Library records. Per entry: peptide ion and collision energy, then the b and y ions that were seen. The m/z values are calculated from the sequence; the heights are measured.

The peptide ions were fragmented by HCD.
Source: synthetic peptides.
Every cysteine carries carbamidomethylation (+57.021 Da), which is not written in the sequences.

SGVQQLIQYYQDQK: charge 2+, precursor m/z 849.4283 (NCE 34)
147.11 [51](y1) 244.13 [82](b3) 275.17 [100](y2) 372.19 [85](b4)
390.20 [75](y3) 500.25 [59](b5) 518.26 [66](y4) 613.33 [21](b6)
681.32 [92](y5) 844.38 [93](y6) 972.44 [71](y7) 1085.53 [85](y8)
1198.61 [21](y9) 1326.67 [15](y10)

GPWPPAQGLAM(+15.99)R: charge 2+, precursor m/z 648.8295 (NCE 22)
155.08 [5](b2) 341.16 [15](b3) 438.21 [5](b4) 478.75 [100](y9++)
563.30 [4](y5) 571.79 [15](y10++) 734.36 [1](b7) 859.45 [13](y8)
956.50 [33](y9) 1142.58 [3](y10)

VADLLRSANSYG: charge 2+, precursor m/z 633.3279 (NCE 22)
171.11 [40](b2) 239.10 [74](y2) 286.14 [36](b3) 326.13 [31](y3)
399.22 [24](b4) 440.18 [13](y4) 512.31 [13](b5) 514.28 [65](b10++)
595.81 [33](b11++) 668.41 [33](b6) 754.35 [23](y7) 826.48 [38](b8)
867.43 [30](y8) 940.52 [33](b9) 980.52 [17](y9) 1027.55 [100](b10)
1095.54 [41](y10) 1166.58 [12](y11)

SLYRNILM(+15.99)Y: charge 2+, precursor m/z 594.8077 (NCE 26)
182.08 [51](y1) 201.12 [14](b2) 329.12 [58](y2) 374.21 [9](b6++)
430.75 [16](b7++) 442.20 [14](y3) 504.27 [28](b8++) 520.29 [5](b4)
551.29 [3](y8++) 634.33 [6](b5) 747.41 [40](b6) 825.43 [6](y6)
860.50 [100](b7) 988.49 [23](y7) 1007.53 [32](b8)

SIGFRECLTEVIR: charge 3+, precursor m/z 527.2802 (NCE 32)
175.12 [4](y1) 201.12 [5](b2) 387.27 [3](y3) 516.31 [3](y4)
588.31 [1](y9++) 617.36 [5](y5) 661.85 [3](y10++) 690.36 [100](b6)
746.90 [1](y12++) 1019.52 [1](y8)

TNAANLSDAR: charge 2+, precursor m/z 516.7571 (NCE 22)
175.12 [3](y1) 216.10 [91](b2) 246.16 [31](y2) 287.14 [62](b3)
338.17 [1](y6++) 358.17 [28](b4) 361.18 [11](y3) 409.21 [8](y8++)
448.22 [78](y4) 466.23 [12](y9++) 472.22 [9](b5) 561.30 [40](y5)
585.30 [12](b6) 672.33 [2](b7) 675.34 [93](y6) 746.38 [75](y7)
787.36 [7](b8) 817.42 [100](y8) 931.46 [3](y9)

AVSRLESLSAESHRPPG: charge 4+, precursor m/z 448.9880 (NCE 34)
171.11 [43](b2) 173.09 [100](y2) 270.14 [52](y3) 282.16 [32](y5++)
325.67 [37](y6++) 390.19 [15](y7++) 414.25 [7](b4) 425.71 [14](y8++)
426.25 [34](y4) 469.23 [31](y9++) 541.61 [61](y15+++) 563.30 [55](y5)
569.29 [13](y11++) 573.30 [46](b16+++) 574.64 [12](y16+++) 650.34 [91](y6)
743.40 [11](b7) 779.38 [53](y7) 850.42 [26](y8) 937.45 [25](y9)

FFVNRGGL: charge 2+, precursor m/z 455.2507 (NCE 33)
132.10 [1](y1) 295.14 [10](b2) 402.25 [3](y4) 516.29 [32](y5)
615.36 [100](y6) 762.43 [35](y7)

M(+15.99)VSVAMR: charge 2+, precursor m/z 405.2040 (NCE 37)
175.12 [61](y1) 247.11 [12](b2) 306.16 [14](y2) 334.14 [2](b3)
377.20 [41](y3) 476.26 [21](y4) 563.30 [100](y5) 662.37 [14](y6)

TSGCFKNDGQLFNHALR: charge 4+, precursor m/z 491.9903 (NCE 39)
175.12 [67](y1) 189.09 [25](b2) 248.65 [27](y4++) 288.20 [26](y2)
305.67 [13](y5++) 359.24 [62](y3) 379.21 [17](y6++) 435.75 [10](y7++)
496.30 [68](y4) 528.29 [6](y9++) 585.80 [4](y10++) 610.34 [98](y5)
642.83 [9](y11++) 706.87 [9](y12++) 757.41 [100](y6) 780.41 [4](y13++)
870.49 [43](y7) 998.55 [4](y8) 1055.57 [12](y9) 1170.60 [7](y10)
1284.64 [8](y11)

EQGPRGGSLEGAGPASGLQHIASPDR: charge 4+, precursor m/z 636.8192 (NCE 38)
175.12 [86](y1) 387.20 [29](y3) 398.21 [14](y7++) 474.23 [29](y4)
545.27 [100](y5) 590.81 [29](y11++) 626.33 [29](y12++) 658.35 [57](y6)
674.85 [29](y13++) 703.36 [29](y14++) 769.36 [14](b8) 795.41 [57](y7)
882.44 [29](b9) 923.47 [29](y8) 1011.49 [14](b10) 1068.51 [14](b11)
1093.57 [14](y10)

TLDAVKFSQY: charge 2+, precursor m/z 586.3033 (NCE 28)
182.08 [40](y1) 215.14 [100](b2) 310.14 [7](y2) 330.17 [47](b3)
397.17 [3](y3) 401.20 [22](b4) 495.77 [1](b9++) 500.27 [8](b5)
544.24 [4](y4) 672.34 [35](y5) 771.40 [21](y6) 775.43 [5](b7)
842.44 [20](y7) 862.47 [6](b8) 957.47 [100](y8) 990.53 [8](b9)
1070.55 [2](y9)